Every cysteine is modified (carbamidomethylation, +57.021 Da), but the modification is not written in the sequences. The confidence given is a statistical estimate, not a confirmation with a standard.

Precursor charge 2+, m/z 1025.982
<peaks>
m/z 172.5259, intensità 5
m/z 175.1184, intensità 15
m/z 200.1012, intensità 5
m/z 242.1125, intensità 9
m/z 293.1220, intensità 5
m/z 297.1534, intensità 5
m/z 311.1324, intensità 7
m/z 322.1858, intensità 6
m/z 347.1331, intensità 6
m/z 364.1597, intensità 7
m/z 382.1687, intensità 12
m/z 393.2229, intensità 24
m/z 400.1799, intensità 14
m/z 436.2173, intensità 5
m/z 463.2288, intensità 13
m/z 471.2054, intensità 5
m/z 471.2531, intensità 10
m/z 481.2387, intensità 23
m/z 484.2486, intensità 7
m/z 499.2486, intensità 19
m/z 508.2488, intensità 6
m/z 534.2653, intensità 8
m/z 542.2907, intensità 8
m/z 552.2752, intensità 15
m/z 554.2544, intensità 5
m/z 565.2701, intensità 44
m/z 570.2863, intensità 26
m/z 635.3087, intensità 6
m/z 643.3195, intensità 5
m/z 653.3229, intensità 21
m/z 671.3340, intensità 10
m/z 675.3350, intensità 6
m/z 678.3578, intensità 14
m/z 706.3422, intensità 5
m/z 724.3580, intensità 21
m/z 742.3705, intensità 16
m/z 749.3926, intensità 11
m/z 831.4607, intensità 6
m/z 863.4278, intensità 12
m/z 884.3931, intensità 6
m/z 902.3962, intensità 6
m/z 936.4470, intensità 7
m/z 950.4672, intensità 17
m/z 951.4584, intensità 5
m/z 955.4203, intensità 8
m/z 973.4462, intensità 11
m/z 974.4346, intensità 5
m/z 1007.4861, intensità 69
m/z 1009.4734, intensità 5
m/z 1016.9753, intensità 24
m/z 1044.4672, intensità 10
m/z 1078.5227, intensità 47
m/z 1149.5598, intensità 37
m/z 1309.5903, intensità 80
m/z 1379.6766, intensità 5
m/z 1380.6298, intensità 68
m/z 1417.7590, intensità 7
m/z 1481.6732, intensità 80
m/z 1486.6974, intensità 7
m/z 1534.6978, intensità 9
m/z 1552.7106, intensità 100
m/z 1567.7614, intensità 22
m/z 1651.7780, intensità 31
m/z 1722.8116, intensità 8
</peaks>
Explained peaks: {"175.1184": "y1+ +R", "322.1858": "y2+ +F", "393.2229": "y3+ +A", "508.2488": "y4+ +D", "565.2701": "y5+ +G", "678.3578": "y6+ +I", "749.3926": "y7+ +A", "863.4278": "y8+ +N", "950.4672": "y9+ +S", "1007.4861": "y10+ +G", "1078.5227": "y11+ +A", "1149.5598": "y12+ +A", "1309.5903": "y13+ +C", "1380.6298": "y14+ +A", "1481.6732": "y15+ +T", "1552.7106": "y16+ +A", "1651.7780": "y17+ +V", "1722.8116": "y18+ +A", "242.1125": "b3+ +GPS", "400.1799": "b5+ +SA", "499.2486": "b6+ +V", "570.2863": "b7+ +A", "671.3340": "b8+ +T", "742.3705": "b9+ +A", "902.3962": "b10+ +C", "1044.4672": "b12+ +AA", "1486.6974": "b17+", "1534.6978": "y16-H2O+", "311.1324": "b4-H2O+", "382.1687": "b5-H2O+", "481.2387": "b6-H2O+", "552.2752": "b7-H2O+", "653.3229": "b8-H2O+", "724.3580": "b9-H2O+", "884.3931": "b10-H2O+", "955.4203": "b11-H2O+", "471.2531": "a6+", "542.2907": "a7+", "1016.9753": "parent-H2O++", "200.1012": "internal AAG"}
Shortlist: {"GPSSAVATACAAGSNAIGDAFR": "99%"}
Mods: only the fixed ones
Molecular formula: C84H135N27O31S
Monoisotopic mass: 2049.9538 Da
Matched intensity: 85%
Backbone bonds with an ion: 19 of 21
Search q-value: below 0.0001

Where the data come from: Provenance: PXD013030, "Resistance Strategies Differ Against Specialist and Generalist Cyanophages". Sample details: organism: Synechococcus; treatment: cyanophage infection. The digesting enzyme was trypsin. How were the spectra acquired? On Q Exactive, using HCD.